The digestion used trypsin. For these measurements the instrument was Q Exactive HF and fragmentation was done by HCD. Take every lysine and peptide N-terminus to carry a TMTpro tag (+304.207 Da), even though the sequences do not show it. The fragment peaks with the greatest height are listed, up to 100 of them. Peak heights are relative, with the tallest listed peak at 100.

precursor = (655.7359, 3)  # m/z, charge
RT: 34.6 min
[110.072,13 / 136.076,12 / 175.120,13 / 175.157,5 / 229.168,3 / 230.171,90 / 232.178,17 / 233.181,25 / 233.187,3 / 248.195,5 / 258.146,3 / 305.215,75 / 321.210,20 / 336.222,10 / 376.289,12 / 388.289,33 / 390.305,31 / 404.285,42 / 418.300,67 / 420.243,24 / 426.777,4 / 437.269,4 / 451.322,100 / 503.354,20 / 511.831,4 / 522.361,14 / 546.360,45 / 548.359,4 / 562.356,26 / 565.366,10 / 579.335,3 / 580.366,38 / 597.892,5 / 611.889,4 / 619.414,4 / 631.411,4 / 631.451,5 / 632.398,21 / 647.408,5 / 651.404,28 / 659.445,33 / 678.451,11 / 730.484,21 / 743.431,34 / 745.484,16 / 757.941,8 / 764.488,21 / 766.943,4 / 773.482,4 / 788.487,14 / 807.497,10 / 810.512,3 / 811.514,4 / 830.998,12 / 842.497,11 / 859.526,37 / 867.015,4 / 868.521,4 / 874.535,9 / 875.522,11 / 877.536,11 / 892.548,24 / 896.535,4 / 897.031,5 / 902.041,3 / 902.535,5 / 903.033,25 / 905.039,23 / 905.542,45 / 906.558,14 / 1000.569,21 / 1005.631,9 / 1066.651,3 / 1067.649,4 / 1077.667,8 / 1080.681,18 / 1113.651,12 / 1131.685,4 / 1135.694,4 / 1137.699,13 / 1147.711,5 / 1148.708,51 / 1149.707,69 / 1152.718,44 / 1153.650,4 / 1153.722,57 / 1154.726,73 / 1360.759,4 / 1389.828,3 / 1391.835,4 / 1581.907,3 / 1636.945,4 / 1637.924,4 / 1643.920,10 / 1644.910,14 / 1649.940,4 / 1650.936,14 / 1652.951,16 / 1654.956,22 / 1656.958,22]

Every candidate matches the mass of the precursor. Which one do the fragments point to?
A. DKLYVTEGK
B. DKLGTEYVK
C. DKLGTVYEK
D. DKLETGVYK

C.

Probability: 99%
Fragment matches: 136.076 imm Y | 305.215 whole tag | 420.243 b1 | 426.777 b2(2+) | 451.322 y1 | 511.831 b4(2+) | 562.356 b5(2+) | 580.366 y2 | 611.889 b6(2+) | 743.431 y3 | 757.941 b8(2+) | 773.482 y8(2+) | 842.497 y4 | 1000.569 y6 | 1005.631 b4-17 | 1113.651 y7